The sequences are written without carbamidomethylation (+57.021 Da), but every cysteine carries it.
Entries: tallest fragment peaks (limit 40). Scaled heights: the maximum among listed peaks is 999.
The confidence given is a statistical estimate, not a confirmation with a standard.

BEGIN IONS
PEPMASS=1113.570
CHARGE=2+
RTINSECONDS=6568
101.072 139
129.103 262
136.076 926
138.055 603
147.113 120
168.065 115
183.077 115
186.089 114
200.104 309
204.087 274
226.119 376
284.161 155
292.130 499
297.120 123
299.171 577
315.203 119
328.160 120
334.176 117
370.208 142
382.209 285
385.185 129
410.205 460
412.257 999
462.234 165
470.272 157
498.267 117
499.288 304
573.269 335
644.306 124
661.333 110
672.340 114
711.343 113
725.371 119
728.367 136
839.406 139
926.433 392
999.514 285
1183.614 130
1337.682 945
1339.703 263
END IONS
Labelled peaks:
  101.072 Imm-Q
  129.103 y1-H2O
  136.076 Imm-Y
  147.113 y1
  183.077 b2-NH3
  186.089 int(QG)
  200.104 b2
  226.119 int(PQ)
  292.130 int(YQ)
  299.171 int(QGL)
  315.203 y3
  328.160 b3
  334.176 int(GLY)
  382.209 int(QVPG)
  385.185 b4
  410.205 int(PSPQ)
  412.257 y4
  462.234 int(QGLY)
  470.272 a5
  498.267 b5
  499.288 y5
  644.306 b6-NH3
  661.333 b6
  999.514 y9
  1183.614 y11
  1337.682 y13
Hits: {"AQQGLYQVPGPSPQFQSPPAK at M+1": "highly likely, 85%", "other": "less likely, 15%"}
Molecular formula: C101H153N27O30
Monoisotopic mass: 2224.1277 Da
Bonds covered: 12 of 20
Source protein: Breast cancer anti-estrogen resistance protein 1 (BCAR1, P56945)
Species: Homo sapiens
Measured neutral mass: 2225.125 Da (M+1 peak)

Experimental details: Species: Homo sapiens. Conditions of this sample: strain: HUVEC (primary human umbilical vein endothelial cells); material: endothelial cells; treatment: interleukin 1-beta; extract: cytoplasmic fraction; method: Q Exactive, data-dependent acquisition, label-free. Cleaved with trypsin. Ion dissociation was performed by HCD.